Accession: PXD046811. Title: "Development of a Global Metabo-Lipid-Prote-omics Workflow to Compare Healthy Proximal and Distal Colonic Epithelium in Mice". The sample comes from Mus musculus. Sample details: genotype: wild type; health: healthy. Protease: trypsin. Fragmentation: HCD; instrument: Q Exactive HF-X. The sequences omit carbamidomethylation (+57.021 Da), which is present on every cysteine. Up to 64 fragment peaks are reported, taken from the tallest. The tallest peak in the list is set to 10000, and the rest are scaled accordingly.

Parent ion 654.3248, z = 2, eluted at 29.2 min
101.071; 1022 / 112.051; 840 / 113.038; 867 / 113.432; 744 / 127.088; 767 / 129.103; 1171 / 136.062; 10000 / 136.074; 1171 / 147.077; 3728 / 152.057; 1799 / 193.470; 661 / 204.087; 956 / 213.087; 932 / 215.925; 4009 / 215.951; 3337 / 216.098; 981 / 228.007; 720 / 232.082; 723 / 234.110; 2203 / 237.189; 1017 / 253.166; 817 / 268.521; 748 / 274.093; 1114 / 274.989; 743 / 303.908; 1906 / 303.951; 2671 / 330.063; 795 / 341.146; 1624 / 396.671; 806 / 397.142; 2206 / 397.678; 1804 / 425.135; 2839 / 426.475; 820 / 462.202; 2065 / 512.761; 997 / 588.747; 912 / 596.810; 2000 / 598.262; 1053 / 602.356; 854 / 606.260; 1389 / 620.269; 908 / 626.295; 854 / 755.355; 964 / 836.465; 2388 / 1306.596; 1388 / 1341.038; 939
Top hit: DPAGMPHPETKK (probable, 90%)
Elemental formula: C56H90N16O18S; Calculated mass: 1306.6340 Da; Precursor mass error: +0.8 ppm; Bonds covered: 6 of 11; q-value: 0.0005; Observed mass: 1306.635 Da; Stretches of unproven order: P6-H7, P8-K12
Marked peaks: y5 (602.36) | y7 (836.47) | y9^2 (512.76) | y11^2 (596.81) | b2 (213.09) | b4 (341.15) | y1-H2O (129.10)